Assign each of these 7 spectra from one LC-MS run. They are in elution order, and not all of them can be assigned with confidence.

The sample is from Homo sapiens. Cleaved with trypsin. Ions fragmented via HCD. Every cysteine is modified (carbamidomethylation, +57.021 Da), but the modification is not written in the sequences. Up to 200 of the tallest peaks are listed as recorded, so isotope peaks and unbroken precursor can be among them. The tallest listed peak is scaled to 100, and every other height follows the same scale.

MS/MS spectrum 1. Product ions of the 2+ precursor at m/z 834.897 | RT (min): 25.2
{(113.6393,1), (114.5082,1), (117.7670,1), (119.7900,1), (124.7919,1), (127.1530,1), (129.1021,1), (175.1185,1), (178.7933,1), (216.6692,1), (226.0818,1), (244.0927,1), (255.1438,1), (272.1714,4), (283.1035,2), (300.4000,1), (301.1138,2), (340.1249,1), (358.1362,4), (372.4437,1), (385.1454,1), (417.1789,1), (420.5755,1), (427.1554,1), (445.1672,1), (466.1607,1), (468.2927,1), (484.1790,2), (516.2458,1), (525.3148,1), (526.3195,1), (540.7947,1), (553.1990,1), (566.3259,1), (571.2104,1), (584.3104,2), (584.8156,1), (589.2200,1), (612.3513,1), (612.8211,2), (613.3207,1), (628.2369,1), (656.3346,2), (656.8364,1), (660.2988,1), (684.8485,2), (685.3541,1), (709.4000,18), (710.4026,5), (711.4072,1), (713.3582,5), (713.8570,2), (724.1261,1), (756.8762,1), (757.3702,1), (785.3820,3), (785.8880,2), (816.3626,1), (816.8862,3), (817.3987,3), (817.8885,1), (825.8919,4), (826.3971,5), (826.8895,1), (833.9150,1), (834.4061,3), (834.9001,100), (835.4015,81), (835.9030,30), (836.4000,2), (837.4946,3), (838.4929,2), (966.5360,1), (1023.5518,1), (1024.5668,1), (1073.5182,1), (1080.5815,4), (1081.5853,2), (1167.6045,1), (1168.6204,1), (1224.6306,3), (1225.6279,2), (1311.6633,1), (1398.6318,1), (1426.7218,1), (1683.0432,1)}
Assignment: (ac)-GGSGGSGSGGEKPSGPVPR - confident, 99%
Molecular formula: C67H109N23O27
Matched intensity: 93%
Protein match: Dystrophia myotonica WD repeat-containing protein (DMWD, Q09019)
Observed mass: 1667.779 Da
Residues the ladder does not order: P16-V17
Fragment ions:
  175.1185 y1+ +R
  272.1714 y2+ +P
  468.2927 y4+ +PV
  525.3148 y5+ +G
  612.3513 y6+ +S
  709.4000 y7+ +P
  837.4946 y8+ +K
  966.5360 y9+ +E
  1023.5518 y10+ +G
  1080.5815 y11+ +G
  540.7947 y11++
  1167.6045 y12+ +S
  584.3104 y12++
  1224.6306 y13+ +G
  612.8211 y13++
  1311.6633 y14+ +S
  656.3346 y14++
  684.8485 y15++ +G
  713.3582 y16++ +G
  756.8762 y17++ +S
  785.3820 y18++ +G
  244.0927 b3+ +(ac)-GGS
  301.1138 b4+ +G
  358.1362 b5+ +G
  445.1672 b6+ +S
  589.2200 b8+ +GS
  255.1438 y2-NH3+
  226.0818 b3-H2O+
  283.1035 b4-H2O+
  340.1249 b5-H2O+
  427.1554 b6-H2O+
  484.1790 b7-H2O+
  571.2104 b8-H2O+
  628.2369 b9-H2O+
  825.8919 precursor-H2O++
  826.3971 precursor-NH3++
  834.9001 precursor++
  584.8156 y12++ iso1
  613.3207 y13++ iso1
  656.8364 y14++ iso1
  685.3541 y15++ iso1
  710.4026 y7+ iso1
  711.4072 y7+ iso2
  713.8570 y16++ iso1
  785.8880 y18++ iso1
  835.4015 precursor++ iso1
  835.9030 precursor++ iso2
  836.4000 precursor++ iso3
  838.4929 y8+ iso1
  1081.5853 y11+ iso1
  1225.6279 y13+ iso1

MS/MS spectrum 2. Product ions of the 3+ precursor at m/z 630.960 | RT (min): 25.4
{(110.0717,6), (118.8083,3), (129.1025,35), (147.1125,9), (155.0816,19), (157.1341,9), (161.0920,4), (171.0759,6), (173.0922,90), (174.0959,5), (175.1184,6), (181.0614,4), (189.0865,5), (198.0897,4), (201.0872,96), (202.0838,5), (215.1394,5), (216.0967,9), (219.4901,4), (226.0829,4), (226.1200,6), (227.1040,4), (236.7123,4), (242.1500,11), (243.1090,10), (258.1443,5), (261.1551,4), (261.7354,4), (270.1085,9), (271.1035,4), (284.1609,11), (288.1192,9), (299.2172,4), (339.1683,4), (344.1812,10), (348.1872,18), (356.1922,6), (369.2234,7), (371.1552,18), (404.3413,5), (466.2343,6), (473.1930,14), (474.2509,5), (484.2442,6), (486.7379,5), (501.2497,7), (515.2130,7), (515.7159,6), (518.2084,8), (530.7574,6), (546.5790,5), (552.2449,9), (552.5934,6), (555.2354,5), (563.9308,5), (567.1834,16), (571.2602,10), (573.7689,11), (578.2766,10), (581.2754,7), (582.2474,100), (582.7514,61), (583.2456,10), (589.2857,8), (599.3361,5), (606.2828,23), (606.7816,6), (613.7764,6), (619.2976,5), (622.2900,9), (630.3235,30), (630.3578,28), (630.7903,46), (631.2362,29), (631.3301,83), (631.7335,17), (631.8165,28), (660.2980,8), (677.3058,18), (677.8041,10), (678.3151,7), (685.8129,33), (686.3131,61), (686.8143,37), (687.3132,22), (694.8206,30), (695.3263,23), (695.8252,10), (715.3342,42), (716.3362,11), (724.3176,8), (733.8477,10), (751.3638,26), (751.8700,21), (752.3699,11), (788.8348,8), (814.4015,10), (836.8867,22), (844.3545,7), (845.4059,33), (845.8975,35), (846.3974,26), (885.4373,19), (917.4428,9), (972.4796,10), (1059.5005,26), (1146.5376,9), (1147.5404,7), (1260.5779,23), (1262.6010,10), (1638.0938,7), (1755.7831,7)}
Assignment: AESTLQNSSSAVHTESNK isolated at M+1 - probable, 90%
Molecular formula: C75H124N24O33
Matched intensity: 49%
Protein match: WD repeat-containing protein 76 (WDR76, Q9H967)
Observed mass: 1889.858 Da (M+1 peak)
Residues the ladder does not order: A1-E2, T14-E15
Fragment ions:
  147.1125 y1+ +K
  261.1551 y2+ +N
  348.1872 y3+ +S
  578.2766 y5+ +TE
  715.3342 y6+ +H
  814.4015 y7+ +V
  885.4373 y8+ +A
  972.4796 y9+ +S
  486.7379 y9++
  1059.5005 y10+ +S
  1146.5376 y11+ +S
  573.7689 y11++
  1260.5779 y12+ +N
  694.8206 y13++ +Q
  751.3638 y14++ +L
  845.4059 y16++ +ST
  201.0872 b2+ +AE
  288.1192 b3+ +S
  129.1025 y1-H2O+
  685.8129 y13-H2O++
  686.3131 y13-NH3++
  836.8867 y16-NH3++
  270.1085 b3-H2O+
  371.1552 b4-H2O+
  484.2442 b5-H2O+
  173.0922 a2+
  161.0920 internal ST-CO
  171.0759 internal ST-H2O
  189.0865 internal ST
  202.0838 internal NS
  215.1394 internal TL
  242.1500 internal LQ
  243.1090 internal QN
  258.1443 internal SAV
  356.1922 internal LQN
  110.0717 Imm-H
  174.0959 a2+ iso1
  686.8143 y13-NH3++ iso1
  687.3132 y13-NH3++ iso2
  695.3263 y13++ iso1
  695.8252 y13++ iso2
  716.3362 y6+ iso1
  751.8700 y14++ iso1
  752.3699 y14++ iso2
  1147.5404 y11+ iso1

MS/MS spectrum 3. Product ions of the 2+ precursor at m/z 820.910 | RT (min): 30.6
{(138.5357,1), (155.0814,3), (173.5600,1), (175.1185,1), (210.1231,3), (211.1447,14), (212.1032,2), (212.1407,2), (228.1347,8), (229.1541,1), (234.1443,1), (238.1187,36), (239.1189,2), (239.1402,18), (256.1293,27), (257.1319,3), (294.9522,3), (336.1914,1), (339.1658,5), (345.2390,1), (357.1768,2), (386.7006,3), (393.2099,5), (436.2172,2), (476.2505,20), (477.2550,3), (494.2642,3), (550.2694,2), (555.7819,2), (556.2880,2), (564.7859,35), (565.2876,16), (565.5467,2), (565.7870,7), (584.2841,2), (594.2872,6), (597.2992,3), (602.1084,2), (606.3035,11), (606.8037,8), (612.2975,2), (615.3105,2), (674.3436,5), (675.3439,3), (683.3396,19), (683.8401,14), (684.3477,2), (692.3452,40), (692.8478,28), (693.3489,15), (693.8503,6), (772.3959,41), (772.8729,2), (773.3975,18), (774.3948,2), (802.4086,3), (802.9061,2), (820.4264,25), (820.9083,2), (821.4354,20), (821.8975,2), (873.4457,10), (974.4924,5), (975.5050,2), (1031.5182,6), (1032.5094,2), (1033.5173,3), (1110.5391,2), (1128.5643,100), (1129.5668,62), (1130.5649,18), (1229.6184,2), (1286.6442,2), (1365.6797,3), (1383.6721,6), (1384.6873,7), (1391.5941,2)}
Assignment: (carb)-TLPGTPGTTPPAASSSR - confident, 99%
Molecular formula: C68H113N21O26
Matched intensity: 77%
Protein match: Dystrophia myotonica WD repeat-containing protein (DMWD, Q09019)
Observed mass: 1639.805 Da
Residues the ladder does not order: T1-L2, P10-A13
Fragment ions:
  175.1185 y1+ +R
  436.2172 y4+ +SSS
  772.3959 y8+
  386.7006 y8++
  873.4457 y9+ +T
  974.4924 y10+ +T
  1031.5182 y11+ +G
  1128.5643 y12+ +P
  564.7859 y12++
  1229.6184 y13+ +T
  615.3105 y13++
  1286.6442 y14+ +G
  1383.6721 y15+ +P
  692.3452 y15++
  1110.5391 y12-H2O+
  555.7819 y12-H2O++
  606.3035 y13-H2O++
  1365.6797 y15-H2O+
  683.3396 y15-H2O++
  155.0814 internal PG
  211.1447 internal LP
  238.1187 internal PGT-H2O
  256.1293 internal PGT
  357.1768 internal TPGT
  257.1319 internal PGT iso1
  556.2880 y12-H2O++ iso1
  565.2876 y12++ iso1
  565.7870 y12++ iso2
  606.8037 y13-H2O++ iso1
  683.8401 y15-H2O++ iso1
  684.3477 y15-H2O++ iso2
  692.8478 y15++ iso1
  693.3489 y15++ iso2
  693.8503 y15++ iso3
  773.3975 y8+ iso1
  774.3948 y8+ iso2
  1129.5668 y12+ iso1
  1130.5649 y12+ iso2
  1384.6873 y15+ iso1

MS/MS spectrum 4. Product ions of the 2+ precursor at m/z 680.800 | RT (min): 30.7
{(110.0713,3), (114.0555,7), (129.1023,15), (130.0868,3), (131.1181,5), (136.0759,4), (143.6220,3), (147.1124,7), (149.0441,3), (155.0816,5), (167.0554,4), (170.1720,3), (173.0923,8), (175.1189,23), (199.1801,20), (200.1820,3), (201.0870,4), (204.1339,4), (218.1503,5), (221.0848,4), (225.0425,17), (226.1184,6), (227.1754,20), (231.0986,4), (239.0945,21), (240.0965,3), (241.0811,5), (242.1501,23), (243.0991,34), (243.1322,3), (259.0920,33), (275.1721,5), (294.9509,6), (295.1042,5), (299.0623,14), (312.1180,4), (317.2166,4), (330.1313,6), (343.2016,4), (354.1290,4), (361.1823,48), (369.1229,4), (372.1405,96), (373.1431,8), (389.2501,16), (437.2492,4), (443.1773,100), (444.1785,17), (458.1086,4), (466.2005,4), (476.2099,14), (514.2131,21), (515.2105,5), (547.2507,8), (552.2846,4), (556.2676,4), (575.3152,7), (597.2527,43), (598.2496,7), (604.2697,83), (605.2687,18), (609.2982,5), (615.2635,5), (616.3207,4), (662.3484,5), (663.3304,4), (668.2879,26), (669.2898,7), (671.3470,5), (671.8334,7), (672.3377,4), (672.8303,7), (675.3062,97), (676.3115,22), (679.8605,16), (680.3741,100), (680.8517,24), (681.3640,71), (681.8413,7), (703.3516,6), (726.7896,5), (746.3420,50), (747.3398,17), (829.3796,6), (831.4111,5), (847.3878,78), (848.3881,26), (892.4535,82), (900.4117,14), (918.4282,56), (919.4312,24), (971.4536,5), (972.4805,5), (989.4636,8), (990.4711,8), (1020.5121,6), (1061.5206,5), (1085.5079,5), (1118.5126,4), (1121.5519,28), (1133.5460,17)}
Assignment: (ac)-AEEAATAAGADGER - confident, 99%
Molecular formula: C53H85N17O25
Matched intensity: 60%
Protein match: Dystrophia myotonica WD repeat-containing protein (DMWD, Q09019)
Observed mass: 1359.585 Da
Residues the ladder does not order: G12-E13
Fragment ions:
  175.1189 y1+ +R
  361.1823 y3+ +GE
  476.2099 y4+ +D
  547.2507 y5+ +A
  604.2697 y6+ +G
  675.3062 y7+ +A
  746.3420 y8+ +A
  847.3878 y9+ +T
  918.4282 y10+ +A
  989.4636 y11+ +A
  1118.5126 y12+ +E
  114.0555 b1+ +(ac)-A
  243.0991 b2+ +E
  372.1405 b3+ +E
  443.1773 b4+ +A
  514.2131 b5+ +A
  615.2635 b6+ +T
  829.3796 y9-H2O+
  900.4117 y10-H2O+
  971.4536 y11-H2O+
  354.1290 b3-H2O+
  597.2527 b6-H2O+
  668.2879 b7-H2O+
  155.0816 internal AT-H2O
  173.0923 internal AT
  201.0870 internal EA
  231.0986 internal EE-CO
  241.0811 internal EE-H2O
  259.0920 internal EE
  312.1180 internal EEA-H2O
  330.1313 internal EEA
  373.1431 b3+ iso1
  444.1785 b4+ iso1
  605.2687 y6+ iso1
  669.2898 b7-H2O+ iso1
  676.3115 y7+ iso1
  747.3398 y8+ iso1
  848.3881 y9+ iso1
  919.4312 y10+ iso1
  990.4711 y11+ iso1

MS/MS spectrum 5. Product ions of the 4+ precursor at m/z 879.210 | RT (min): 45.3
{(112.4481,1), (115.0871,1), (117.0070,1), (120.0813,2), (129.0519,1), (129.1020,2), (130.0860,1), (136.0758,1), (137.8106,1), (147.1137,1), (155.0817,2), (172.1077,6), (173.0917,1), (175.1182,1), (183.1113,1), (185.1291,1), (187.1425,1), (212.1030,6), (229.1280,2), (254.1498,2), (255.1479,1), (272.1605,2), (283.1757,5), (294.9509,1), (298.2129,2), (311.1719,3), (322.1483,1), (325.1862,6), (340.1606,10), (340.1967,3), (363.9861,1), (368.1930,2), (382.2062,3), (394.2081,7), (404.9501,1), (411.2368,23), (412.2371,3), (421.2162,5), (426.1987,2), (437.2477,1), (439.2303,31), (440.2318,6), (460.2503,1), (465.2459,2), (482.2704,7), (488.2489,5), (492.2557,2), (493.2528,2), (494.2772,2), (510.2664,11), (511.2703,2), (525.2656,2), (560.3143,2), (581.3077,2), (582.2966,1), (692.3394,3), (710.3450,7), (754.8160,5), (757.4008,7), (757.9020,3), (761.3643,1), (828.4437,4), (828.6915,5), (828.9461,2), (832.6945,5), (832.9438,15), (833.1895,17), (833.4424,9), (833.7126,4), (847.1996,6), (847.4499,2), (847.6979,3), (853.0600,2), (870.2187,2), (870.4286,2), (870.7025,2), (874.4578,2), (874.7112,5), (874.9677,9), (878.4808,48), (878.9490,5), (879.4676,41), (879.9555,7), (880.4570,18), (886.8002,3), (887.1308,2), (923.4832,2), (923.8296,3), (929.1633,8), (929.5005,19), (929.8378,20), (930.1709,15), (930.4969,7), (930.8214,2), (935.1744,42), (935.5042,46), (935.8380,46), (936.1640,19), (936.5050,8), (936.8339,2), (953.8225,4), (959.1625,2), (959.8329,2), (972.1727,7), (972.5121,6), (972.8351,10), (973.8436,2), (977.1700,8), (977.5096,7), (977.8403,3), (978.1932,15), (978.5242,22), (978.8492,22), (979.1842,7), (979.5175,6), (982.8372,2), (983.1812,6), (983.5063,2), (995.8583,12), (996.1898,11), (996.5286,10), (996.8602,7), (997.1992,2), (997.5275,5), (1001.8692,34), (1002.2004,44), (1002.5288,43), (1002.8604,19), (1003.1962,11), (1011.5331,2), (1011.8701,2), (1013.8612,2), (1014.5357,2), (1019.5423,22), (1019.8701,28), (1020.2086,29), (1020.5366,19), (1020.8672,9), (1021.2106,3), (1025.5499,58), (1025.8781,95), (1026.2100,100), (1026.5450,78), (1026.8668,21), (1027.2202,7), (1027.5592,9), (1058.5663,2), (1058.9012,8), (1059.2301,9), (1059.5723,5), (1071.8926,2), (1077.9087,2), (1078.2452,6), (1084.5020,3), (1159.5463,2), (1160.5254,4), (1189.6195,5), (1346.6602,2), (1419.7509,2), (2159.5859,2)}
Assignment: AGGPGVAAEPGTPFSIGRFATLTLQERRDRGAEK isolated at M+1 - likely, 75% / AGGPGVAAEPGTPFSIGRFATLTLQ(deam)ERRDRGAEK - unlikely, 15%
Deamidation and a 13C precursor both add about 1 Da.
Protein match: Dystrophia myotonica WD repeat-containing protein (DMWD, Q09019)
Observed mass: 3512.811 Da (M+1 peak)
Fragment ions under the best match:
  147.1137 y1+ +K
  560.3143 y5+
  494.2772 y8++ +RRD
  935.1744 y25+++
  978.1932 y26+++ +E
  1001.8692 y27+++ +A
  1025.5499 y28+++ +A
  1058.5663 y29+++ +V
  832.6945 y31++++ +PG
  340.1606 b5+
  439.2303 b6+ +V
  510.2664 b7+ +A
  581.3077 b8+ +A
  710.3450 b9+ +E
  1419.7509 b28++
  129.1020 y1-H2O+
  130.0860 y1-NH3+
  828.4437 y14-NH3++
  322.1483 b5-H2O+
  421.2162 b6-H2O+
  492.2557 b7-H2O+
  692.3394 b9-H2O+
  1019.5423 b22-NH3++
  411.2368 a6+
  482.2704 a7+
  874.4578 precursor-H2O++++
  874.7112 precursor-NH3++++
  155.0817 internal GP
  173.0917 internal AT
  212.1030 internal GGP
  254.1498 internal PGV
  311.1719 internal GPGV
  325.1862 internal PGVA
  525.2656 internal PGVAAE
  120.0813 Imm-F
  412.2371 a6+ iso1
  440.2318 b6+ iso1
  511.2703 b7+ iso1
  828.9461 y14-NH3++ iso1
  832.9438 y31++++ iso1
  833.1895 y31++++ iso2
  833.4424 y31++++ iso3
  874.9677 precursor-NH3++++ iso1
  935.5042 y25+++ iso1
  935.8380 y25+++ iso2
  936.1640 y25+++ iso3
  978.5242 y26+++ iso1
  1002.2004 y27+++ iso1
  1002.5288 y27+++ iso2
  1002.8604 y27+++ iso3
  1025.8781 y28+++ iso1
  1026.2100 y28+++ iso2
  1026.5450 y28+++ iso3
  1058.9012 y29+++ iso1
  1059.2301 y29+++ iso2
  1059.5723 y29+++ iso3

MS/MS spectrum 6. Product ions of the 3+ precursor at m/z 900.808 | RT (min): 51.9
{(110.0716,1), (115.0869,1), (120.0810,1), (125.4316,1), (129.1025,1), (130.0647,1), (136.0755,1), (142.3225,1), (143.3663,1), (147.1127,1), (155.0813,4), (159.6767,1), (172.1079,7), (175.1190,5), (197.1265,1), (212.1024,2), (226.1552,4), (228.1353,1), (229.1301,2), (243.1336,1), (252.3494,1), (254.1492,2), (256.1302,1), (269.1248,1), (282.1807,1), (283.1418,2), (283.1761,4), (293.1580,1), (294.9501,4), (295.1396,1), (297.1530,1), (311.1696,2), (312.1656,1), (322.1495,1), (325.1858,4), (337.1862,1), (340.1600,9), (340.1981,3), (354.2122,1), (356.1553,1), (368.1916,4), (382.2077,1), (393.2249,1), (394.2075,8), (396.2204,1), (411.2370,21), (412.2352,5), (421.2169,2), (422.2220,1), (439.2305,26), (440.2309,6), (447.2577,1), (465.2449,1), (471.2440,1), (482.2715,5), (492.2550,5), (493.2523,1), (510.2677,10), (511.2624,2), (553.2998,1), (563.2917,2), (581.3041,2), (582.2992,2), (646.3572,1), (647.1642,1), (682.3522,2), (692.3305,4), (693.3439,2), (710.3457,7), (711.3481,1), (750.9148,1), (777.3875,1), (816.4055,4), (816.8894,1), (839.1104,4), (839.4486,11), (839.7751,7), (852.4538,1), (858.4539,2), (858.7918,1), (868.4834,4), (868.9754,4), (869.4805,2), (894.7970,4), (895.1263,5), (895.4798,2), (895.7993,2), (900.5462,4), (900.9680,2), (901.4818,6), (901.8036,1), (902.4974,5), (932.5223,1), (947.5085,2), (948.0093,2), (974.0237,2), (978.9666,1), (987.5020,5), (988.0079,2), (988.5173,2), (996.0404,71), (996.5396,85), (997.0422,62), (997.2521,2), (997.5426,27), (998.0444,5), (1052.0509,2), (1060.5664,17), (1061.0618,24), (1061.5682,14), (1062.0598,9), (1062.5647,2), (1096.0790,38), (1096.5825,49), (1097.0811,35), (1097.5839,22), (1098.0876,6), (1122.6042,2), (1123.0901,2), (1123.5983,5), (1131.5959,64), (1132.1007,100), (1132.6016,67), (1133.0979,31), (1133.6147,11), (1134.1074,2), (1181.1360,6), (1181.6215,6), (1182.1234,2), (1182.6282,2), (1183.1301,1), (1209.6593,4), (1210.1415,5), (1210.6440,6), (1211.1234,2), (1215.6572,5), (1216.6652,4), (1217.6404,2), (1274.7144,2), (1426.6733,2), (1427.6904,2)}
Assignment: AGGPGVAAEPGTPFSIGRFATLTLQER - probable, 90%
Molecular formula: C120H190N34O37
Matched intensity: 80%
Protein match: Dystrophia myotonica WD repeat-containing protein (DMWD, Q09019)
Observed mass: 2699.402 Da
Residues the ladder does not order: A1-G3, G11-T12, P13-L22, T23-E26
Fragment ions:
  175.1190 y1+ +R
  646.3572 y5+
  868.4834 y15++
  947.5085 y17++ +GT
  996.0404 y18++ +P
  1060.5664 y19++ +E
  1096.0790 y20++ +A
  1131.5959 y21++ +A
  1181.1360 y22++ +V
  1209.6593 y23++ +G
  839.1104 y24+++ +P
  283.1418 b4+
  340.1600 b5+ +G
  439.2305 b6+ +V
  510.2677 b7+ +A
  581.3041 b8+ +A
  710.3457 b9+ +E
  1052.0509 y19-NH3++
  1122.6042 y21-H2O++
  1123.0901 y21-NH3++
  322.1495 b5-H2O+
  421.2169 b6-H2O+
  492.2550 b7-H2O+
  563.2917 b8-H2O+
  692.3305 b9-H2O+
  312.1656 a5+
  411.2370 a6+
  482.2715 a7+
  682.3522 a9+
  894.7970 precursor-H2O+++
  155.0813 internal GP
  212.1024 internal GGP
  228.1353 internal GVA
  254.1492 internal PGV
  256.1302 internal PGT
  269.1248 internal GGPG
  311.1696 internal GPGV
  325.1858 internal PGVA
  120.0810 Imm-F
  422.2220 b6-H2O+ iso1
  440.2309 b6+ iso1
  711.3481 b9+ iso1
  839.4486 y24+++ iso1
  895.1263 precursor-H2O+++ iso1
  948.0093 y17++ iso1
  996.5396 y18++ iso1
  997.0422 y18++ iso2
  997.5426 y18++ iso3
  1061.0618 y19++ iso1
  1061.5682 y19++ iso2
  1096.5825 y20++ iso1
  1097.0811 y20++ iso2
  1097.5839 y20++ iso3
  1132.1007 y21++ iso1
  1132.6016 y21++ iso2
  1133.0979 y21++ iso3

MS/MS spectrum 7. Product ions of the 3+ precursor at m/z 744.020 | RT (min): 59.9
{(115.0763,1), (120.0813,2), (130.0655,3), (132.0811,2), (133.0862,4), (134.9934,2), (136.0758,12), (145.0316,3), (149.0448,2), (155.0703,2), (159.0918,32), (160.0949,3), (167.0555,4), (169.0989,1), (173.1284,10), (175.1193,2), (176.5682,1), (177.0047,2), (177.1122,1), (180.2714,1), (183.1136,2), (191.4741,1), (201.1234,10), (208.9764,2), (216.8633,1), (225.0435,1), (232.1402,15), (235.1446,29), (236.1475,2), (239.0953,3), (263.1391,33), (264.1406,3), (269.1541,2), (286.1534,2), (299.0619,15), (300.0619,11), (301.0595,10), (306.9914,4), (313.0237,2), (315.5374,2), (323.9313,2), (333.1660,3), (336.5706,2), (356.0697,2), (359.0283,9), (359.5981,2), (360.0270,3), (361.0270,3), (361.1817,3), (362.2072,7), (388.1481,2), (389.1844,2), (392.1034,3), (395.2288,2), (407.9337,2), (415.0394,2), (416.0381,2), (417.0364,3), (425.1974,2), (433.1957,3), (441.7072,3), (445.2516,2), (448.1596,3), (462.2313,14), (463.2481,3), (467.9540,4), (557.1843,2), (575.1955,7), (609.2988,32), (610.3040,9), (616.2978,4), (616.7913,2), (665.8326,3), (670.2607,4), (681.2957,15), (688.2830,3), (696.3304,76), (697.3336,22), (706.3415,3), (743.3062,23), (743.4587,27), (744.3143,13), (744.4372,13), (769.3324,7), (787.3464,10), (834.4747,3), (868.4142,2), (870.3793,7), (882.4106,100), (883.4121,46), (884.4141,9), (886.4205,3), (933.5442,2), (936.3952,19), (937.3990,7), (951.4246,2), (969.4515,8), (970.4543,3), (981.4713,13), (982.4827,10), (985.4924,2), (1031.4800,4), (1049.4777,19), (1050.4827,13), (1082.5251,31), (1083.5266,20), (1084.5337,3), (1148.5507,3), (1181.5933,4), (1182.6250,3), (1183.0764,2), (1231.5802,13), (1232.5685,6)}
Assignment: YVVTGGEDDLVTVWSFTEGR - confident, 99%
Molecular formula: C100H148N24O34
Matched intensity: 66%
Protein match: Dystrophia myotonica WD repeat-containing protein (DMWD, Q09019)
Observed mass: 2229.038 Da
Residues the ladder does not order: Y1-V2, T4-E7
Fragment ions:
  175.1193 y1+ +R
  232.1402 y2+ +G
  361.1817 y3+ +E
  462.2313 y4+ +T
  609.2988 y5+ +F
  696.3304 y6+ +S
  882.4106 y7+ +W
  441.7072 y7++
  981.4713 y8+ +V
  1082.5251 y9+ +T
  1181.5933 y10+ +V
  263.1391 b2+ +YV
  362.2072 b3+ +V
  706.3415 b7+
  936.3952 b9+ +DD
  1049.4777 b10+ +L
  1148.5507 b11+ +V
  433.1957 y7-NH3++
  1231.5802 b12-H2O+
  235.1446 a2+
  173.1284 internal VT-CO
  183.1136 internal VT-H2O
  201.1234 internal VT
  286.1534 internal VW
  120.0813 Imm-F
  136.0758 Imm-Y
  159.0918 Imm-W
  160.0949 Imm-W iso1
  236.1475 a2+ iso1
  264.1406 b2+ iso1
  610.3040 y5+ iso1
  697.3336 y6+ iso1
  883.4121 y7+ iso1
  884.4141 y7+ iso2
  937.3990 b9+ iso1
  982.4827 y8+ iso1
  1050.4827 b10+ iso1
  1083.5266 y9+ iso1
  1084.5337 y9+ iso2